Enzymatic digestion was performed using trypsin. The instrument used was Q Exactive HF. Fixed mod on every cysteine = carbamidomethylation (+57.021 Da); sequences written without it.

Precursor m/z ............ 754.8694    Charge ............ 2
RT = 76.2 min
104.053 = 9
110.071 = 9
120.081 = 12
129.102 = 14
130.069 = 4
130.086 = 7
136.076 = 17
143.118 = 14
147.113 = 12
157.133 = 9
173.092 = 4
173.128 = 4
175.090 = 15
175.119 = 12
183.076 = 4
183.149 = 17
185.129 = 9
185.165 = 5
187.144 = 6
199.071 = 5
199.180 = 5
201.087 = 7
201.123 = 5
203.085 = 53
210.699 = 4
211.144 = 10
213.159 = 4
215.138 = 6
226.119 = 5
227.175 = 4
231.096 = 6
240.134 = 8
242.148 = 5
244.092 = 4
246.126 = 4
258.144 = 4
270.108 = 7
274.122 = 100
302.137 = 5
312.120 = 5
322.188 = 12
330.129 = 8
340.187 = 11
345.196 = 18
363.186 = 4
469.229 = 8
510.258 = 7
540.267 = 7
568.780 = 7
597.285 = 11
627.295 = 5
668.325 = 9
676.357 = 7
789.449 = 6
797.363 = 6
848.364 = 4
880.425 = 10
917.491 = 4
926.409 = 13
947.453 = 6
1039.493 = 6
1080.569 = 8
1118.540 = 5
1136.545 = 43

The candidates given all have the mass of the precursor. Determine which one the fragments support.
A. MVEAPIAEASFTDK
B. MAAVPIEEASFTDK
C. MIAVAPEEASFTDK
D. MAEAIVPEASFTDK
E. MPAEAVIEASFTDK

B
b and y ions matched to peaks: 6 for A, 12 for B, 7 for C, 7 for D and 7 for E.

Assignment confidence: 99%
Fragment matches: 104.053 -> imm M, 120.081 -> imm F, 129.102 -> y1-H2O, 130.086 -> y1-NH3, 147.113 -> y1, 173.092 -> internal EA-CO, 175.090 -> a2, 183.076 -> internal EA-H2O, 183.149 -> internal PI-CO, 201.087 -> internal EA, 203.085 -> b2, 211.144 -> internal PI, 242.148 -> internal AAV, 246.126 -> a3, 274.122 -> b3, 312.120 -> internal EEA-H2O, 330.129 -> internal EEA, 340.187 -> internal PIE, 363.186 -> y3, 469.229 -> internal PIEE, 510.258 -> y4, 540.267 -> internal PIEEA, 568.780 -> y10²⁺, 597.285 -> y5, 627.295 -> internal PIEEAS, 668.325 -> y6, 797.363 -> y7, 926.409 -> y8, 1039.493 -> y9, 1118.540 -> y10-H2O, 1136.545 -> y10